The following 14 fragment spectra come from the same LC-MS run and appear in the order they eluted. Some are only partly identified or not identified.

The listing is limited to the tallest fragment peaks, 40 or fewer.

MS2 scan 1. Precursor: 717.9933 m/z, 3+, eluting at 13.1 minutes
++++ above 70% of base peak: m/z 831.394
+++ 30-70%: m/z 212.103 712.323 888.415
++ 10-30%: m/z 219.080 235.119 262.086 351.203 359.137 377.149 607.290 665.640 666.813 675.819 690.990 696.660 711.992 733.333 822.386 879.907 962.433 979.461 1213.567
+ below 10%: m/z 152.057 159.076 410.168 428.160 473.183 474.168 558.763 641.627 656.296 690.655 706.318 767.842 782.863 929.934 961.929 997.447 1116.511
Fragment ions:
351.20 → y3 +FGK
979.46 → y10
1116.51 → y11 +H
558.76 → y11(2+)
1213.57 → y12 +P
607.29 → y12(2+)
675.82 → y13(2+) +H
733.33 → y14(2+) +D
782.86 → y15(2+) +V
831.39 → y16(2+) +P
888.42 → y17(2+) +N
961.93 → y18(2+) +M(ox)
641.63 → y18(3+)
997.45 → y19(2+) +A
159.08 → b2 +GT
377.15 → b4 +AM(ox)
962.43 → y10-NH3
666.81 → y13-H2O(2+)
822.39 → y16-H2O(2+)
879.91 → y17-NH3(2+)
929.93 → y18-CH4SO(2+)
212.10 → b3-H2O
359.14 → b4-H2O
473.18 → b5-H2O
474.17 → b5-NH3
696.66 → prec-CH4SO(3+)
711.99 → prec-H2O(3+)
712.32 → prec-NH3(3+)
219.08 → int AM(ox)
235.12 → int HP
262.09 → int M(ox)N
ID: GTAM(ox)NPVDHPHGGGEGRN(deam)FGK
Assignment confidence: probable
Mods: oxidation on M4 and deamidation on N18; Precursor mass error: +1.3 ppm; Matched intensity: 86%; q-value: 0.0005; Protein: Large ribosomal subunit protein uL2 (rplB, Q7MYF4)

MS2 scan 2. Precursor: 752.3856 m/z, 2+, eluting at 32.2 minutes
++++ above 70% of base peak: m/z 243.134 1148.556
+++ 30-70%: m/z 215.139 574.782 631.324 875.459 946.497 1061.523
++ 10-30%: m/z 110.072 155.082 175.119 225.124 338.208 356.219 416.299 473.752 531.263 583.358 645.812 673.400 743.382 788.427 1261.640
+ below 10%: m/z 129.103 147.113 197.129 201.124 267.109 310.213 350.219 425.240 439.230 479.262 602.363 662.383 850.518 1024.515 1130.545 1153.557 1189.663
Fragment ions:
175.12 → y1 +R
416.30 → y3 +KL
602.36 → y5 +AD
673.40 → y6 +A
788.43 → y7 +D
875.46 → y8 +S
946.50 → y9 +A
473.75 → y9(2+)
1061.52 → y10 +N(deam)
531.26 → y10(2+)
1148.56 → y11 +S
574.78 → y11(2+)
1261.64 → y12 +I
631.32 → y12(2+)
243.13 → b2 +EL
356.22 → b3 +I
1130.55 → y11-H2O
225.12 → b2-H2O
338.21 → b3-H2O
425.24 → b4-H2O
215.14 → a2
743.38 → prec-H2O(2+)
201.12 → int IS
ID: ELISN(deam)ASDAADKLR
Assignment confidence: confident
Mods: deamidation on N5; Precursor mass error: -0.7 ppm; Matched intensity: 79%; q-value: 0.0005; Protein: Chaperone protein HtpG (htpG, Q7N0P4)

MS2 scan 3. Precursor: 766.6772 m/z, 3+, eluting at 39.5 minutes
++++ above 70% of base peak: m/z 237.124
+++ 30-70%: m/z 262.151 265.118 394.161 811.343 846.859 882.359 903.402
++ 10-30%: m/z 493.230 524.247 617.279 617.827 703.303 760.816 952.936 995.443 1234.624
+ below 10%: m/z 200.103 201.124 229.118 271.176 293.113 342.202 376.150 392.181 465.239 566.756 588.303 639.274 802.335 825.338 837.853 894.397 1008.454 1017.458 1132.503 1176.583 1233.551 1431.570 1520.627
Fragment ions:
262.15 → y2 +SR
524.25 → y4 +FD
639.27 → y5 +D
825.34 → y7 +GE
882.36 → y8 +G
995.44 → y9 +L
1132.50 → y10 +H
566.76 → y10(2+)
1233.55 → y11 +T
617.28 → y11(2+)
703.30 → y13(2+) +GD
1520.63 → y14 +N(deam)
760.82 → y14(2+)
811.34 → y15(2+) +T
846.86 → y16(2+) +A
903.40 → y17(2+) +L
952.94 → y18(2+) +V
1017.46 → y19(2+) +E
265.12 → b2 +TY
394.16 → b3 +E
493.23 → b4 +V
802.34 → y15-H2O(2+)
837.85 → y16-H2O(2+)
894.40 → y17-H2O(2+)
1008.45 → y19-H2O(2+)
376.15 → b3-H2O
588.30 → b5-H2O
237.12 → a2
465.24 → a4
201.12 → int EV-CO
229.12 → int EV
293.11 → int YE
342.20 → int EVL
392.18 → int YEV
ID: TYEVLATN(deam)GDTHLGGEDFDSR
Assignment confidence: confident
Mods: deamidation on N8; Precursor mass error: +0.6 ppm; Matched intensity: 94%; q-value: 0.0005; Protein: Chaperone protein DnaK (dnaK, Q7N8Y4)

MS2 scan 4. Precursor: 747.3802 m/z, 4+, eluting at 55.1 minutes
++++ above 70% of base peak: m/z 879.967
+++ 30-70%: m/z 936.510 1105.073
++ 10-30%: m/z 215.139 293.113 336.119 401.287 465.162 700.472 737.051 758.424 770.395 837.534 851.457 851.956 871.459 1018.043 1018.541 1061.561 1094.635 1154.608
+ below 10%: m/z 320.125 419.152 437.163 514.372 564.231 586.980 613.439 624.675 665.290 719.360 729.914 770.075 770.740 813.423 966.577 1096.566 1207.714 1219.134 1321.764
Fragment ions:
401.29 → y3 +LIR
514.37 → y4 +I
613.44 → y5 +V
700.47 → y6 +S
837.53 → y7 +H
966.58 → y8 +E
1094.64 → y9 +Q
1207.71 → y10 +L
1321.76 → y11 +N
729.91 → y12(2+) +H
758.42 → y13(2+) +G
851.46 → y15(2+) +GE
879.97 → y16(2+) +G
586.98 → y16(3+)
936.51 → y17(2+) +I
624.68 → y17(3+)
1018.04 → y18(2+) +Y
1061.56 → y19(2+) +S
1105.07 → y20(2+) +S
737.05 → y20(3+)
1154.61 → y21(2+) +V
770.08 → y21(3+)
1219.13 → y22(2+) +E
215.14 → b2 +LT
871.46 → y16-NH3(2+)
1096.57 → y20-NH3(2+)
293.11 → int YE
336.12 → int N(deam)GY
437.16 → int TN(deam)GY
465.16 → int N(deam)GYE
851.96 → y15(2+) iso1
1018.54 → y18(2+) iso1
ID: LTN(deam)GYEVSSYIGGEGHNLQEHSVILIR
Assignment confidence: probable
Mods: deamidation on N3; Precursor mass error: +2.8 ppm; Matched intensity: 90%; Protein: Small ribosomal subunit protein uS12 (rpsL, Q7N9B4)

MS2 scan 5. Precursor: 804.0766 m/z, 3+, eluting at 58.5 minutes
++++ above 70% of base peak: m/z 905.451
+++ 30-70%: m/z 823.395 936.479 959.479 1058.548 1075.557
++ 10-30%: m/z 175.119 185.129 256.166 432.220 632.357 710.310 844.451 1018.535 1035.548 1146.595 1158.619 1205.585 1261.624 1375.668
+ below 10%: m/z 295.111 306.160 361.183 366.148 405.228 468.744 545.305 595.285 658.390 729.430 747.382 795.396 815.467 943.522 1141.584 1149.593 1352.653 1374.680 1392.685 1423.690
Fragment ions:
175.12 → y1 +R
306.16 → y2 +M
405.23 → y3 +V
632.36 → y5 +NL
747.38 → y6 +D
905.45 → y8 +TG
1018.54 → y9 +I
1075.56 → y10 +G
1146.60 → y11 +A
1261.62 → y12 +N(deam)
1375.67 → y13 +N
595.29 → b6
710.31 → b7 +D
823.40 → b8 +I
936.48 → b9 +L
468.74 → b9(2+)
1035.55 → b10 +V
1149.59 → b11 +N
1392.69 → b14 +N(deam)AG
795.40 → b16-NH3(2+)
ID: TEHGGLDILVNN(deam)AGITGDNLVMR
Assignment confidence: probable
Other possibilities: TEHGGLDILVNNAGITGDNLVMR via the M+1 peak - unlikely
The extra dalton could be deamidation or an isotope peak.
Mods: deamidation on N12; Precursor mass error: +5.0 ppm; Matched intensity: 67%; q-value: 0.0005; Protein: 3-oxoacyl-[acyl-carrier-protein] reductase (fabG, A0A6L9JFR1)

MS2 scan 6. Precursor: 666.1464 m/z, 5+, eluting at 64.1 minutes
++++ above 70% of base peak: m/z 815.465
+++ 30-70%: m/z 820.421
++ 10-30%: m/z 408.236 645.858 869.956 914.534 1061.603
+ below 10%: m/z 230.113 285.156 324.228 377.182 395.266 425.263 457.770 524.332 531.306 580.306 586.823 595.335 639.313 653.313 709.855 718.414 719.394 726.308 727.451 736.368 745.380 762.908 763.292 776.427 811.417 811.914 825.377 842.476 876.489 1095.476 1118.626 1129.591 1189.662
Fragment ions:
425.26 → y3 +HLR
524.33 → y4 +V
718.41 → y6 +GH
815.47 → y7 +P
408.24 → y7(2+)
914.53 → y8 +V
457.77 → y8(2+)
1061.60 → y9 +F
531.31 → y9(2+)
1189.66 → y10 +Q
595.34 → y10(2+)
645.86 → y11(2+) +T
719.39 → y12(2+) +F
762.91 → y13(2+) +S
820.42 → y14(2+) +N(deam)
869.96 → y15(2+) +V
580.31 → y15(3+)
230.11 → b3 +ATG
763.29 → b8
1095.48 → b11 +FGK
653.31 → b13(2+) +PI
709.86 → b14(2+) +I
745.38 → b15(2+) +A
586.82 → y10-NH3(2+)
811.42 → y14-H2O(2+)
811.91 → y14-NH3(2+)
736.37 → b15-H2O(2+)
324.23 → int PII
377.18 → int FTQ
395.27 → int PIIA
ID: ATGMTDADFGKPIIAVVN(deam)SFTQFVPGHVHLR
Assignment confidence: confident
Mods: deamidation on N18; Precursor mass error: +1.2 ppm; Matched intensity: 87%; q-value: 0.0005; Protein: Dihydroxy-acid dehydratase (ilvD, Q7MYJ5)

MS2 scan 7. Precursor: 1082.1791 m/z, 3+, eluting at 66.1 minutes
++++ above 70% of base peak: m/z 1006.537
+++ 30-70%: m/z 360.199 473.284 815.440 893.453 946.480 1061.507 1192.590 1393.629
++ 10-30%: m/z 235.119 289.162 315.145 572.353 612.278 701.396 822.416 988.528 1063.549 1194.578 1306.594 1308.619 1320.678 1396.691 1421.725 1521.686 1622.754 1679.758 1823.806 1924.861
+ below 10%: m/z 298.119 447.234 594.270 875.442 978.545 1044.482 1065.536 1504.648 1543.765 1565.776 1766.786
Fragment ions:
289.16 → y2 +NR
360.20 → y3 +A
473.28 → y4 +L
572.35 → y5 +V
701.40 → y6 +E
815.44 → y7 +N
946.48 → y8 +M
1061.51 → y9 +N(deam)
1306.59 → y11 +NM
1393.63 → y12 +S
1521.69 → y13 +Q
1679.76 → y15 +GT
1766.79 → y16 +S
1823.81 → y17 +G
1924.86 → y18 +T
235.12 → b2 +HP
612.28 → b5 +TEF
822.42 → b7 +PL
893.45 → b8 +A
447.23 → b8(2+)
1006.54 → b9 +I
1320.68 → b11 +WQ
1421.73 → b12 +T
1565.78 → b14 +GS
1044.48 → y9-NH3
1504.65 → y13-NH3
1308.62 → y24-NH3(2+)
594.27 → b5-H2O
875.44 → b8-H2O
988.53 → b9-H2O
978.55 → a9
1622.75 → prec(2+)
315.15 → int WQ
ID: HPTEFPLAIWQTGSGTQSNMN(deam)MNEVLANR
Assignment confidence: confident
Mods: deamidation on N21; Precursor mass error: +2.4 ppm; Matched intensity: 87%; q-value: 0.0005; Protein: Fumarate hydratase class II (fumC, Q7N4H8)

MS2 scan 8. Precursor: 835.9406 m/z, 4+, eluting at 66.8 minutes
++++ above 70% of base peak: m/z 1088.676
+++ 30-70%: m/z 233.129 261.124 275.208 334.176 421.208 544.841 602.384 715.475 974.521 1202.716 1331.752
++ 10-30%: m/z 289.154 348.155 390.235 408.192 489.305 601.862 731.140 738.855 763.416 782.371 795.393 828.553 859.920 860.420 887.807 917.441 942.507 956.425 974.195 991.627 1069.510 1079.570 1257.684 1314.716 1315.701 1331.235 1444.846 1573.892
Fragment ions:
275.21 → y2 +KK
390.24 → y3 +D
489.31 → y4 +V
602.38 → y5 +L
715.48 → y6 +L
828.55 → y7 +I
991.63 → y8 +Y
1088.68 → y9 +P
544.84 → y9(2+)
1202.72 → y10 +N
601.86 → y10(2+)
1331.75 → y11 +E
1444.85 → y12 +L
1573.89 → y13 +E
1079.57 → y19(2+)
334.18 → b3 +GYL
421.21 → b4 +S
782.37 → b14-H2O(2+)
233.13 → int PY-CO
261.12 → int PY
348.16 → int SPY
408.19 → int PYF
763.42 → int PYFINK
ID: GYLSPYFINKPEN(deam)GSVELENPYILLVDKK
Assignment confidence: probable
Mods: deamidation on N13; Precursor mass error: +1.6 ppm; Matched intensity: 73%; Protein: Chaperonin GroEL (groEL, Q7MAZ7)

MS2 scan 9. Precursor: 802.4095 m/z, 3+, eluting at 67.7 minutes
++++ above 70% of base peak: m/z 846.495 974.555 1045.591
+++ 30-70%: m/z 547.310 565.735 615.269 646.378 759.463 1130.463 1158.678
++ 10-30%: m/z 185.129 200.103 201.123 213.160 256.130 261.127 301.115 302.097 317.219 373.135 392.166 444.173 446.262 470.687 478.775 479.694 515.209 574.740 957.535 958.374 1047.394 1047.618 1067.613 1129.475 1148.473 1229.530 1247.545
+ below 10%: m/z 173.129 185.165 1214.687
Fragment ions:
317.22 → y3 +GLK
446.26 → y4 +E
547.31 → y5 +T
646.38 → y6 +V
759.46 → y7 +I
846.50 → y8 +S
974.56 → y9 +Q
1045.59 → y10 +A
1158.68 → y11 +L
302.10 → b3 +AN(deam)D
373.14 → b4 +A
444.17 → b5 +A
1148.47 → b13
1247.55 → b14 +V
957.54 → y9-NH3
478.78 → y9-H2O(2+)
958.37 → b11-H2O
1130.46 → b13-H2O
1229.53 → b14-H2O
173.13 → int TV-CO
185.13 → int LA
185.17 → int VL-CO
200.10 → int AQ
201.12 → int TV
213.16 → int VL
301.12 → int AGDG
ID: AN(deam)DAAGDGTTTATVLAQSIVTEGLK
Assignment confidence: probable
Mods: deamidation on N2; Precursor mass error: +4.0 ppm; Matched intensity: 76%; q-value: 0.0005; Protein: Chaperonin GroEL (groEL, Q7MAZ7)

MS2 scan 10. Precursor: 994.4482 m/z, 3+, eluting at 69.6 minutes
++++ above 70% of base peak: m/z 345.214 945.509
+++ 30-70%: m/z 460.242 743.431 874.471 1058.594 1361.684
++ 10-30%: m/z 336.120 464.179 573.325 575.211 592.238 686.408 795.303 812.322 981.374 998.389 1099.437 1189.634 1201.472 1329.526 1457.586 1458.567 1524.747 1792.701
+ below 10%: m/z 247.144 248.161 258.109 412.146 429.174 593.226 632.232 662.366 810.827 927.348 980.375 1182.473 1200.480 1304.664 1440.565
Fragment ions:
248.16 → y2 +TK
345.21 → y3 +P
460.24 → y4 +D
573.33 → y5 +L
686.41 → y6 +I
743.43 → y7 +G
874.47 → y8 +M
945.51 → y9 +A
1058.59 → y10 +I
1189.63 → y11 +M
1304.66 → y12 +D
1361.68 → y13 +G
1524.75 → y14 +Y
258.11 → b3 +AGE
429.17 → b5 +GN
592.24 → b6 +Y
812.32 → b8 +GY
927.35 → b9 +N(deam)
998.39 → b10 +A
1099.44 → b11 +T
1200.48 → b12 +T
1329.53 → b13 +E
1457.59 → b14 +Q
1792.70 → b17 +YGD
412.15 → b5-NH3
575.21 → b6-NH3
632.23 → b7-NH3
795.30 → b8-NH3
980.38 → b10-H2O
1182.47 → b12-H2O
1440.57 → b14-NH3
336.12 → int GYN(deam)
464.18 → int EGNY
1201.47 → b12 iso1
1458.57 → b14 iso1
ID: AGEGNYGYN(deam)ATTEQYGDMIAMGILDPTK
Assignment confidence: probable
Mods: deamidation on N9; Precursor mass error: +4.1 ppm; Matched intensity: 94%; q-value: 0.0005; Protein: Chaperonin GroEL (groEL, Q7MAZ7)

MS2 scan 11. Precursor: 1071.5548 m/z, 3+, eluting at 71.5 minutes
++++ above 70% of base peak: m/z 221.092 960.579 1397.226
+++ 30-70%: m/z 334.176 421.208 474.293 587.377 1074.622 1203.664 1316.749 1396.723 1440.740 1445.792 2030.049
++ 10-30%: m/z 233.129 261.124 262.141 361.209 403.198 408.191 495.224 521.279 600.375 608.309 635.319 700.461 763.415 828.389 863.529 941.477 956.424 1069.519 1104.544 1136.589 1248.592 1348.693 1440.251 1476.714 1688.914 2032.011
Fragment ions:
262.14 → y2 +DK
361.21 → y3 +V
474.29 → y4 +L
587.38 → y5 +L
700.46 → y6 +I
863.53 → y7 +Y
960.58 → y8 +P
1074.62 → y9 +N
1203.66 → y10 +E
1316.75 → y11 +L
1445.79 → y12 +E
1688.91 → y15 +GSV
2030.05 → y18 +PEN(deam)
1136.59 → y20(2+) +NK
1396.72 → y24(2+)
1440.25 → y25(2+) +S
221.09 → b2 +GY
334.18 → b3 +L
421.21 → b4 +S
828.39 → b7 +PYF
941.48 → b8 +I
403.20 → b4-H2O
1248.59 → b22-NH3(2+)
233.13 → int PY-CO
261.12 → int PY
408.19 → int PYF
495.22 → int SPYF
521.28 → int PYFI
600.38 → int PYILL
635.32 → int PYFIN
763.42 → int PYFINK
1397.23 → y24(2+) iso1
1440.74 → y25(2+) iso1
ID: GYLSPYFINKPEN(deam)GSVELENPYILLVDK
Assignment confidence: probable
Other possibilities: GYLSPYFIN(deam)KPENGSVELENPYILLVDK - unlikely
Too few site-determining ions to place the modification firmly.
Mods: deamidation on N13; Precursor mass error: +3.0 ppm; Matched intensity: 92%; Protein: Chaperonin GroEL (groEL, Q7MAZ7)

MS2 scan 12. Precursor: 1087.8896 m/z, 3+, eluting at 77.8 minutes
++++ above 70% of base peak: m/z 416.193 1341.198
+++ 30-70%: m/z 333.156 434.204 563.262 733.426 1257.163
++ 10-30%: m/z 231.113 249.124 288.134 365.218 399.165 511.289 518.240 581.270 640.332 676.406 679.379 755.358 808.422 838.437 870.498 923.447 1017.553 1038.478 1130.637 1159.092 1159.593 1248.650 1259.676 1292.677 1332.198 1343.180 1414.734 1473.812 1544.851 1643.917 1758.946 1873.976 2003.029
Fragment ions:
365.22 → y3 +AFK
676.41 → y6 +PTL
733.43 → y7 +G
1017.55 → y9 +FH
1130.64 → y10 +L
1473.81 → y13 +TLE
1544.85 → y14 +A
1643.92 → y15 +V
1758.95 → y16 +D
1873.98 → y17 +N(deam)
1159.09 → y21(2+)
1257.16 → y23(2+) +PV
1292.68 → y24(2+) +A
1341.20 → y25(2+) +P
1414.73 → y26(2+) +F
333.16 → b3 +NAF
434.20 → b4 +T
581.27 → b5 +F
1248.65 → y23-NH3(2+)
1332.20 → y25-H2O(2+)
416.19 → b4-H2O
563.26 → b5-H2O
231.11 → int FT-H2O
249.12 → int FT
511.29 → int PVTNV
640.33 → int PVTNVE
1159.59 → y21(2+) iso1
ID: NAFTFPAPVTNVEN(deam)DVATLELFHGPTLAFK
Assignment confidence: probable
Other possibilities: NAFTFPAPVTN(deam)VENDVATLELFHGPTLAFK - unlikely
Too few site-determining ions to place the modification firmly.
Mods: deamidation on N14; Precursor mass error: +2.3 ppm; Matched intensity: 80%; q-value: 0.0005; Protein: Threonine synthase (thrC, A0A6L9JS78)

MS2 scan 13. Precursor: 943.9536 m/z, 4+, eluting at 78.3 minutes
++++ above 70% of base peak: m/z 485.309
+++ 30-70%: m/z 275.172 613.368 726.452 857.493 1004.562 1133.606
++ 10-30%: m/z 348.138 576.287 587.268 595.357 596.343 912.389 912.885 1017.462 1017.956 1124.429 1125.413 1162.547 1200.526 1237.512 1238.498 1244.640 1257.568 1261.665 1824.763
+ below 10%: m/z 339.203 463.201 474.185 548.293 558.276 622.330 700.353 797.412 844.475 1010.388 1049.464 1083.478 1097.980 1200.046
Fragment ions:
275.17 → y3 +GAK
485.31 → y5 +PI
613.37 → y6 +Q
726.45 → y7 +I
857.49 → y8 +M
1004.56 → y9 +F
1133.61 → y10 +E
1261.67 → y11 +Q
463.20 → b4
576.29 → b5 +L
1049.46 → b9
1162.55 → b10 +I
596.34 → y6-NH3
1244.64 → y11-NH3
622.33 → y11-H2O(2+)
348.14 → b3-H2O
558.28 → b5-H2O
548.29 → a5
339.20 → int IQP
474.19 → int PMMN
587.27 → int PMMNI
700.35 → int PMMNII
ID: FSMPLPMMNIIN(deam)GGEHADNNVDIQEFMIQPIGAK
Assignment confidence: possible
Other possibilities: FSMPLPMMNIINGGEHADNN(deam)VDIQEFMIQPIGAK - unlikely; FSMPLPMMNIINGGEHADN(deam)NVDIQEFMIQPIGAK - unlikely
Protein: Enolase (eno, Q7N835)

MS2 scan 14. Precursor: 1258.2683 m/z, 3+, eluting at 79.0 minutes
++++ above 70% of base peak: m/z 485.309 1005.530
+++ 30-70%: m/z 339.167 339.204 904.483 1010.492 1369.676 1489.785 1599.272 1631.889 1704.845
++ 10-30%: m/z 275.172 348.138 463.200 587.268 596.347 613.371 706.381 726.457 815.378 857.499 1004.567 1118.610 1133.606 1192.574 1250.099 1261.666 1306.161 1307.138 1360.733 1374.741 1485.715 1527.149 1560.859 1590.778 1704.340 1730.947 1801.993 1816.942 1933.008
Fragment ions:
275.17 → y3 +GAK
485.31 → y5 +PI
613.37 → y6 +Q
726.46 → y7 +I
857.50 → y8 +M
1004.57 → y9 +F
1133.61 → y10 +E
1261.67 → y11 +Q
1374.74 → y12 +I
1489.79 → y13 +D
1192.57 → y22(2+)
1599.27 → y29(2+)
1704.34 → y31(2+) +PL
463.20 → b4
596.35 → y6-NH3
1590.78 → y29-NH3(2+)
348.14 → b3-H2O
1485.72 → b14-H2O
339.20 → int IQP
587.27 → int PMMNI
1704.85 → y31(2+) iso1
ID: FSMPLPMMNIINGGEHADN(deam)NVDIQEFMIQPIGAK
Assignment confidence: unlikely
Other possibilities: FSMPLPMMNIIN(deam)GGEHADNNVDIQEFMIQPIGAK - unlikely; FSMPLPMMNIINGGEHADNN(deam)VDIQEFMIQPIGAK - unlikely
Too few site-determining ions to place the modification firmly.

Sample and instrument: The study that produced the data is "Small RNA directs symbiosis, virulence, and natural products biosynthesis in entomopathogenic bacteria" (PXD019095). In terms of species, the sample is from Photorhabdus laumondii. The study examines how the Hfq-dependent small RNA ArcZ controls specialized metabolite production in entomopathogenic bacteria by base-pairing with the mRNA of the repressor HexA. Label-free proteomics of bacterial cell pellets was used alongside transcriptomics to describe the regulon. The protein sample was treated with trypsin for digestion. The instrument was Q Exactive.